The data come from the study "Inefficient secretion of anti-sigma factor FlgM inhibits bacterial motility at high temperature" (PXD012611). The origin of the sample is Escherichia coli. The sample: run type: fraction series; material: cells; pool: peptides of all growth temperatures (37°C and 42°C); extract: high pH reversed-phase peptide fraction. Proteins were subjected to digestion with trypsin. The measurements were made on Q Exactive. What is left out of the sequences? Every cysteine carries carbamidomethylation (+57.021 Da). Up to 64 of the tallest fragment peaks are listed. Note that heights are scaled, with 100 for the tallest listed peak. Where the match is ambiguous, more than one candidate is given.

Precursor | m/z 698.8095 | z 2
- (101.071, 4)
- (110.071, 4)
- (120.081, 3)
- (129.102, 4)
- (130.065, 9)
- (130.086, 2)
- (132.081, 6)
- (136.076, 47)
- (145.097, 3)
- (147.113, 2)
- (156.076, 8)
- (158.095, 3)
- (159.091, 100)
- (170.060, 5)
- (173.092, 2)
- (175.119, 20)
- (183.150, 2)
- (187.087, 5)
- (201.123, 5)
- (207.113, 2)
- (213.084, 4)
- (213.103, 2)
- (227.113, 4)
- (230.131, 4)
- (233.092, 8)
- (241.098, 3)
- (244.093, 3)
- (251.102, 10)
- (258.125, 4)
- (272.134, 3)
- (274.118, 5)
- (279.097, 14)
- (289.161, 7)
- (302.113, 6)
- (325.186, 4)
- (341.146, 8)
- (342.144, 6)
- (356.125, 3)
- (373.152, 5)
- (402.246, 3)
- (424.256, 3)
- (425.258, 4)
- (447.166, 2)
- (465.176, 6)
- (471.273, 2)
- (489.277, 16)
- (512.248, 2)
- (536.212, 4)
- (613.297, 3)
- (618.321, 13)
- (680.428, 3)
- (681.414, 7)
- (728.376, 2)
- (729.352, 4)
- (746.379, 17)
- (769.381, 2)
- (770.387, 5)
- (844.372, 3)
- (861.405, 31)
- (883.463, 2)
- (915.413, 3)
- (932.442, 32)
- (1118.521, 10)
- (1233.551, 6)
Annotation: 175.119: y1 +R | 289.161: y2 +N | 402.246: y3 +L | 489.277: y4 +S | 618.321: y5 +E | 746.379: y6 +Q | 861.405: y7 +D | 932.442: y8 +A | 1118.521: y9 +W | 1233.551: y10 +D | 279.097: b2 +YD | 465.176: b3 +W | 536.212: b4 +A | 158.095: y1-NH3 | 272.134: y2-NH3 | 729.352: y6-NH3 | 844.372: y7-NH3 | 915.413: y8-NH3 | 447.166: b3-H2O | 251.102: a2 | 201.123: internal SL | 244.093: internal DQ | 258.125: internal WA | 274.118: internal DW-CO | 302.113: internal DW | 373.152: internal DWA | 101.071: imm(Q) | 136.076: imm(Y) | 159.091: imm(W)
Hits:
* YDWADQESLNR - confident
Modified residues: none | Elemental formula: C60H85N17O22 | Theoretical neutral mass: 1395.6055 Da | Matched intensity: 74% | Protein match: Ferrichrome outer membrane transporter/phage receptor (fhuA, P06971) | Residues the ladder does not order: none